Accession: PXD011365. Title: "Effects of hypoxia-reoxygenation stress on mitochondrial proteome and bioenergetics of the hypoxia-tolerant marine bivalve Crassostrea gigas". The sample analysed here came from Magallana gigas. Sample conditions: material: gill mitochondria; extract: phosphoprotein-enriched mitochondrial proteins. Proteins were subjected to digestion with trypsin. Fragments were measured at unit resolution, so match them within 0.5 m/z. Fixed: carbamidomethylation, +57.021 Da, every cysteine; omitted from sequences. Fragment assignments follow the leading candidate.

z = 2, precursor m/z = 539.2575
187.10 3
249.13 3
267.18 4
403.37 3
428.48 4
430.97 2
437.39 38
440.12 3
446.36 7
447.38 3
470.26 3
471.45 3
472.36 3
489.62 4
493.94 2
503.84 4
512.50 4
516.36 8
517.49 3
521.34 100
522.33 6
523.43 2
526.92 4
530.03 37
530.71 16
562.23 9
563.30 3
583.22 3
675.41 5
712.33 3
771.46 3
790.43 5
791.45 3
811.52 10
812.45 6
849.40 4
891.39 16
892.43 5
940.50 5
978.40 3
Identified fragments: y5 562.23, y6 675.41, y7 790.43, y8 891.39, y8 2+ 446.36, y9 978.40, b4 403.37, b5 516.36, y8-H2O 2+ 437.39, p-H2O 2+ 530.03, b5 isotope 517.49, y5 isotope 563.30, y7 isotope 791.45, y8 isotope 892.43
Peptide call: VSTDIDNEGK (very high, 99%)
Modifications: none | Formula: C43H72N12O20 | Monoisotopic mass: 1076.4986 Da | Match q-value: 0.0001 | Observed mass: 1076.500 Da | Order taken from the database: D6-K10